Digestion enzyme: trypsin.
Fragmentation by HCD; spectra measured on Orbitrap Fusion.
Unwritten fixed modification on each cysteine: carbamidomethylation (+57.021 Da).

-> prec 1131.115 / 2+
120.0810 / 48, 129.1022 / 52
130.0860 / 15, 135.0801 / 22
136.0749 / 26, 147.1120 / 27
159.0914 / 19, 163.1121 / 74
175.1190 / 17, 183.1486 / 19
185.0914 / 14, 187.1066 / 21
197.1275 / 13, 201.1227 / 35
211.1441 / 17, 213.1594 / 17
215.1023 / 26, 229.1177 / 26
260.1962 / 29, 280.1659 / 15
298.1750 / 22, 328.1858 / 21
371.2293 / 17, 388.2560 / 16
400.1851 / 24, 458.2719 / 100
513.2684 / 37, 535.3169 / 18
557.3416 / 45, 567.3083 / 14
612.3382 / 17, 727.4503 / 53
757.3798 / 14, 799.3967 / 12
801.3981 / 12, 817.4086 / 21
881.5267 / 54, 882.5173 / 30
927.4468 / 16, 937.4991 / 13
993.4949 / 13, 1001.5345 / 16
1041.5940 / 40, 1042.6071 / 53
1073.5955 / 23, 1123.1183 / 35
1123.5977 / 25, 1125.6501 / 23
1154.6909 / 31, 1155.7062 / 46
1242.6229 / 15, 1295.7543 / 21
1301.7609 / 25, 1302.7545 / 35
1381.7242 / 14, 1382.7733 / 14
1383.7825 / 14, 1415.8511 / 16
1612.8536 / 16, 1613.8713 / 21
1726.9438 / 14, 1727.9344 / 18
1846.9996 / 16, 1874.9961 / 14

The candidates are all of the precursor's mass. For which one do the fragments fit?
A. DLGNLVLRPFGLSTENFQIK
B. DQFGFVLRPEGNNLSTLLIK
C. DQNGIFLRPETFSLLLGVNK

Final answer: A, DLGNLVLRPFGLSTENFQIK.

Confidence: firm
Ions assigned:
mz,ion
120.0810,F immonium
129.1022,y1-H2O
130.0860,y1-NH3
147.1120,y1
201.1227,a2
229.1177,b2
260.1962,y2
371.2293,y3-NH3
388.2560,y3
400.1851,b4
513.2684,b5
535.3169,y4
612.3382,b6
881.5267,b8
937.4991,b17²⁺
1001.5345,b18²⁺
1073.5955,y19²⁺
1125.6501,b10
1295.7543,b12
1382.7733,b13
1383.7825,b13 isotope
1612.8536,b15
1726.9438,b16
1727.9344,b16 isotope